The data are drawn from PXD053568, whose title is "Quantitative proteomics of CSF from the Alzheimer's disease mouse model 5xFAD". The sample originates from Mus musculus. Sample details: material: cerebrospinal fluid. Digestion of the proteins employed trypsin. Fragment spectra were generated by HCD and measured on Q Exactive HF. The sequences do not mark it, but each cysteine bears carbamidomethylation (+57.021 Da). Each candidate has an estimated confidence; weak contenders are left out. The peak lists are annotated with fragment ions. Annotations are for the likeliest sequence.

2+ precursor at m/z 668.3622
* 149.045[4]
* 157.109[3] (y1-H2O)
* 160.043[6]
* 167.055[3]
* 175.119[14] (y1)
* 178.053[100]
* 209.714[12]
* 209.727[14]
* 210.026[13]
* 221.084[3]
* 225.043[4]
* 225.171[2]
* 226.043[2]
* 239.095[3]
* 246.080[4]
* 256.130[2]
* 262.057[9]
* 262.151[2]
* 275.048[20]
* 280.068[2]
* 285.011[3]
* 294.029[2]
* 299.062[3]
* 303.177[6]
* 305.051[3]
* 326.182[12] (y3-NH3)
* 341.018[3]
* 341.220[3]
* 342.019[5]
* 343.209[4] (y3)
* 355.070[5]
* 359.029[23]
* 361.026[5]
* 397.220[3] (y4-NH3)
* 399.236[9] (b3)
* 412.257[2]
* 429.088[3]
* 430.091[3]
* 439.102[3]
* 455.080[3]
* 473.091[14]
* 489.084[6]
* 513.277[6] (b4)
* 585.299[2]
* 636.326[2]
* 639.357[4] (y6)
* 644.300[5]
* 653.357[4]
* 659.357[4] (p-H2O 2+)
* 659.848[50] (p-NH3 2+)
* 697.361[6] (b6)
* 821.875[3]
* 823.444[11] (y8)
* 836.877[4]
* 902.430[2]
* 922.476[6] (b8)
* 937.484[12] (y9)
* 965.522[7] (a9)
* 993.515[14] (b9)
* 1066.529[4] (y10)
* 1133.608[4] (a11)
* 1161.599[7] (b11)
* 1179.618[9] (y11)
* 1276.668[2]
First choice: RLENPSPQAPAR (confidence 99%)
Calculated monoisotopic mass: 1334.7055 Da | Bonds covered: 8 of 11 | Source protein: ProSAAS (Pcsk1n, Q9QXV0) | Protein positions: 242-253 | Observed mass: 1334.710 Da